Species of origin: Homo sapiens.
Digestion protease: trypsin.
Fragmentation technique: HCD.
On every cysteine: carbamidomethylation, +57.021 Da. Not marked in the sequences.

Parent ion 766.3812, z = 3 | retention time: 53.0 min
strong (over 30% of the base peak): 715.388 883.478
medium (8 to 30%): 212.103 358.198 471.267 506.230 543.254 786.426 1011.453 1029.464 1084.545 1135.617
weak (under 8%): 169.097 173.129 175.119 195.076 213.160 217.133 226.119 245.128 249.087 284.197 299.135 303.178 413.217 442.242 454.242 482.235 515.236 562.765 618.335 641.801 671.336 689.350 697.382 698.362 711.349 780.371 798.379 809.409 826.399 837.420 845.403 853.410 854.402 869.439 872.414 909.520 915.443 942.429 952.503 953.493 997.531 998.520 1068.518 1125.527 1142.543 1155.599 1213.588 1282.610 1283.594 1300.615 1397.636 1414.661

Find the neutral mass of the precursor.
The m/z less the proton mass (1.00728), all multiplied by 3, is 2296.122 Da.

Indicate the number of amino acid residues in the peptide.
24 amino acid residues.

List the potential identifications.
{"NPSPFPASSGSLASNPAPFPAGAR": "95%"}

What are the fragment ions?
715.388: y7; 883.478: y9; 471.267: y5; 1011.453: b11-H2O; 1029.464: b11; 212.103: b2; 786.426: y8; 358.198: y7^2; 543.254: b5; 1084.545: y11; 217.133: int(PF-CO); 195.076: b2-NH3; 442.242: y9^2; 1142.543: b12; 299.135: b3; 169.097: int(PA); 1414.661: b15; 1397.636: b15-NH3; 798.379: b8; 1283.594: b14-NH3; 245.128: int(PF); 1282.610: b14-H2O; 413.217: int(PFPA); 618.335: y6; 942.429: b10; 1213.588: b13; 711.349: b7; 1155.599: y12; 1300.615: b14; 226.119: int(PAG); 698.362: y7-NH3; 454.242: y5-NH3; 1125.527: b12-NH3; 303.178: y3; 175.119: y1; 869.439: y19-NH3^2; 780.371: b8-H2O

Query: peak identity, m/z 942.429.
m/z 942.429: b10, the first 10 residues (NPSPFPASSG), charge 1+.